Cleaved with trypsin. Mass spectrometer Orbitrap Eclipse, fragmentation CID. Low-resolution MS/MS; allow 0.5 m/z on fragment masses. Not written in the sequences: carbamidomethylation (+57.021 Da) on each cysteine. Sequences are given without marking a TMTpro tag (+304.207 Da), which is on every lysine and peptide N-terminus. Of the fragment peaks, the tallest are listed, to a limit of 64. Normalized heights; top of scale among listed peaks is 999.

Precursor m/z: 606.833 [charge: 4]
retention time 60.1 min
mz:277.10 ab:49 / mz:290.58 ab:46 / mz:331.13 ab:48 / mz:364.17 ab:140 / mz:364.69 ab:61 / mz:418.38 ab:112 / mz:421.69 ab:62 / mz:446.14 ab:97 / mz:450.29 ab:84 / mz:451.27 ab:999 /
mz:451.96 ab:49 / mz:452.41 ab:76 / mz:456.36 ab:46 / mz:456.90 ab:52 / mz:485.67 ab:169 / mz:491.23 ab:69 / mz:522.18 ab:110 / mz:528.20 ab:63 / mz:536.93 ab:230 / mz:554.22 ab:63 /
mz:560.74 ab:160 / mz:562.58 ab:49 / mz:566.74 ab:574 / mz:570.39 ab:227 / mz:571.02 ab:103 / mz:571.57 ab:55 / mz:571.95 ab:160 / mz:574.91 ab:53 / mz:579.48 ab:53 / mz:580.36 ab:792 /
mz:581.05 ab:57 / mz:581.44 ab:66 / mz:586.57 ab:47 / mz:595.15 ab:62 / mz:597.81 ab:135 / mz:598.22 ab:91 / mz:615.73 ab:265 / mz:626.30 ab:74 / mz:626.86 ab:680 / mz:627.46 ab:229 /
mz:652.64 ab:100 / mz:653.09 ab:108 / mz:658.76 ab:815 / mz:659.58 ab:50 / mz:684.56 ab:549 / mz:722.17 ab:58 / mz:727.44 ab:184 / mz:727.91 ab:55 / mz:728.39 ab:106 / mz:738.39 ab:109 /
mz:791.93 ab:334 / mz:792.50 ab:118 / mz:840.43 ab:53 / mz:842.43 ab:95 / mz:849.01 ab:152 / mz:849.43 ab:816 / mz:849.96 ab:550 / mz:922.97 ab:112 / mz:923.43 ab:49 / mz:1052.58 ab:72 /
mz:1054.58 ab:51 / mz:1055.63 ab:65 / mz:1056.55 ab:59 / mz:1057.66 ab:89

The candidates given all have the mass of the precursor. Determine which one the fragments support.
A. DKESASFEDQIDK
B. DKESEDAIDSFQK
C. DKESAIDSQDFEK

Option C. b and y ions matched: 6 for A, 8 for B and 19 for C.

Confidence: firm
Fragment assignments: 451.27 y1; 849.43 b10^2; 580.36 y2; 626.86 b6^2; 684.56 b7^2; 791.93 b9^2; 570.39 b5^2; 727.44 y3; 364.17 y3^2; 922.97 b11^2; 842.43 y4; 1057.66 y6; 421.69 y4^2; 727.91 b8^2